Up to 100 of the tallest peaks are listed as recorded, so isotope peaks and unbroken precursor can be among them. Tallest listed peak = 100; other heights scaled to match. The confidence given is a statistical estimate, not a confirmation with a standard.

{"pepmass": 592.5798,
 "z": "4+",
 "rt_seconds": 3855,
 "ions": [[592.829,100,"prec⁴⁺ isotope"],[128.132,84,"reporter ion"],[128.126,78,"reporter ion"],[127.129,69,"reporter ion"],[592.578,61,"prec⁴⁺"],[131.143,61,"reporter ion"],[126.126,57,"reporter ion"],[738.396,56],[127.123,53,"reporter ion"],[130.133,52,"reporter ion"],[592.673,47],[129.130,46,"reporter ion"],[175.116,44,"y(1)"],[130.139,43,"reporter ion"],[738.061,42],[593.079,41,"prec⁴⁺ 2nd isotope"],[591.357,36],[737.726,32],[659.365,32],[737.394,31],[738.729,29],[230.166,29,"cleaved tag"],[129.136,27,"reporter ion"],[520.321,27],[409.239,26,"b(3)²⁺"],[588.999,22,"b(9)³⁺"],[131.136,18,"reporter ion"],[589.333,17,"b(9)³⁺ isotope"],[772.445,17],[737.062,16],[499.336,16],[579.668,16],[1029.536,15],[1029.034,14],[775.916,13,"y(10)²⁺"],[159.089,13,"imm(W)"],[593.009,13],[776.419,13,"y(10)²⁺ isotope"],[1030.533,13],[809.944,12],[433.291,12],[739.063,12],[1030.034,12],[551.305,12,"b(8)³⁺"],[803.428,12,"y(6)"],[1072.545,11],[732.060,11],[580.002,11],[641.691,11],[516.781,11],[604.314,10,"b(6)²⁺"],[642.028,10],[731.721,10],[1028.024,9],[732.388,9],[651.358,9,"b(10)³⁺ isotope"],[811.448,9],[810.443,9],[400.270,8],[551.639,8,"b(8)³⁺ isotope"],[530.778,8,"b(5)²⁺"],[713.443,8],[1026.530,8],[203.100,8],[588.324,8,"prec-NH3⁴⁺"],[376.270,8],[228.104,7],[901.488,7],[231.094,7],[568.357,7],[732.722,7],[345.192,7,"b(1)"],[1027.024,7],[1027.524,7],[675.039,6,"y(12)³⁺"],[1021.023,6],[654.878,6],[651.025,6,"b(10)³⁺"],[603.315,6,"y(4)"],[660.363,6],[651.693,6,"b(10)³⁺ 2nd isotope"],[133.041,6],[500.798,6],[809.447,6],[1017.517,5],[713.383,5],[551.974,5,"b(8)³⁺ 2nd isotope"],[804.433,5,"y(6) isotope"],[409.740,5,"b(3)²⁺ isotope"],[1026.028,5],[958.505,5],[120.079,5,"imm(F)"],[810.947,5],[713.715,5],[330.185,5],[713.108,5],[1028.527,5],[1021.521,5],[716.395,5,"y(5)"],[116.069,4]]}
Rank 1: [TMT6plex]-DK[TMT6plex]DNEFK[TMT6plex]SLWIER
Match probability: 99%
Precursor error: -12.7 ppm
Cleavages seen: 9 of 12
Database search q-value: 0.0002
Source protein: Dedicator of cytokinesis protein 3 (Dock3, Q8CIQ7)
Precursor neutral mass: 2366.290 Da
Residues whose order the peaks leave open: K2-D3, N4-E5, I11-E12

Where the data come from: Source organism: Mus musculus. Conditions of this sample: run type: fraction series; material: striatum; mixed conditions: vehicle + L-dopa and sitagliptin + L-dopa; fraction: fraction 05. Proteins were digested with trypsin. The spectra come from Orbitrap Exploris 240, and fragmentation was by HCD.